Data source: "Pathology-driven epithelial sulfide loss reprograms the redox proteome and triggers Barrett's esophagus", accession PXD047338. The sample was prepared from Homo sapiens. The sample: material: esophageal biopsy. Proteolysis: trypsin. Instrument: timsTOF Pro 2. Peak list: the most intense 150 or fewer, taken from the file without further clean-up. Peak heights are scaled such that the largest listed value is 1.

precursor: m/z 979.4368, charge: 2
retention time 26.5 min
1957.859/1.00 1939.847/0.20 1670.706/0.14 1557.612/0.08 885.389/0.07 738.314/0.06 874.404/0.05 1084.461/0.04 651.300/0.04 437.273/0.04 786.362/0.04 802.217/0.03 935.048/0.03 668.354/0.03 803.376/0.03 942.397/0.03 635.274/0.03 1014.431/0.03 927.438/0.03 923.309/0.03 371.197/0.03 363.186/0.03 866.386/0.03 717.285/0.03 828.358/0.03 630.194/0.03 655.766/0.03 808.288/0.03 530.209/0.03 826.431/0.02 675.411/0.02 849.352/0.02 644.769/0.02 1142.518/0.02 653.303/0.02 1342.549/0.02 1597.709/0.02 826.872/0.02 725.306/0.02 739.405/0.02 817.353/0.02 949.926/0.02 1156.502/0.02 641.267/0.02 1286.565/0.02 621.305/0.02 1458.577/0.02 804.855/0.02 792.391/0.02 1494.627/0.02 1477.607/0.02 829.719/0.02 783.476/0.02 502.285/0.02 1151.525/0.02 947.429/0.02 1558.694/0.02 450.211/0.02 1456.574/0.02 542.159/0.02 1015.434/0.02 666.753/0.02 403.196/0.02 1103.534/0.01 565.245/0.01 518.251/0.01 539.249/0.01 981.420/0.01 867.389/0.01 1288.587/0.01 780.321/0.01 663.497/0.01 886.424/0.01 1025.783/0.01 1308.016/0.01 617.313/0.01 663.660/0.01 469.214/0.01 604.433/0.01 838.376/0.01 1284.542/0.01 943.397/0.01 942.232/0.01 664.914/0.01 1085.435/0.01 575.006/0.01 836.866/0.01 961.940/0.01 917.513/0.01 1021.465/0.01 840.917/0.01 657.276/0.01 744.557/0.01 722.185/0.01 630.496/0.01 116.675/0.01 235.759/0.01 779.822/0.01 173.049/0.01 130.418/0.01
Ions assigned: 363.186 = y3+, 450.211 = y4+, 651.300 = y6+, 738.314 = y7+, 866.386 = y8+, 1084.461 = y10+, 1284.542 = y12+, 1456.574 = y14+, 1557.612 = y15+, 1670.706 = y16+, 885.389 = y17++, 502.285 = b5+, 617.313 = b6+, 803.376 = b8+, 874.404 = b9+, 849.352 = y8-NH3+, 826.872 = y16-H2O++, 786.362 = b8-NH3+, 927.438 = b10-H2O+, 947.429 = p-CH4SO++, 1957.859 = p+, 867.389 = y8+ isotope
Top hit: STVLTN(deam)GEAAM(ox)QSSNSESK 0.98
Precursor error: +0.4 ppm | Intensity explained: 54% | Bond coverage: 13 of 18 | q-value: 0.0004 | Protein match: ATP-dependent RNA helicase DDX18 (DDX18, Q9NVP1) | Protein positions: 90-108 | Precursor neutral mass: 1956.859 Da | Order not fixed by the main ion series: S1-T2, A10-M11, S14-N15, E17-K19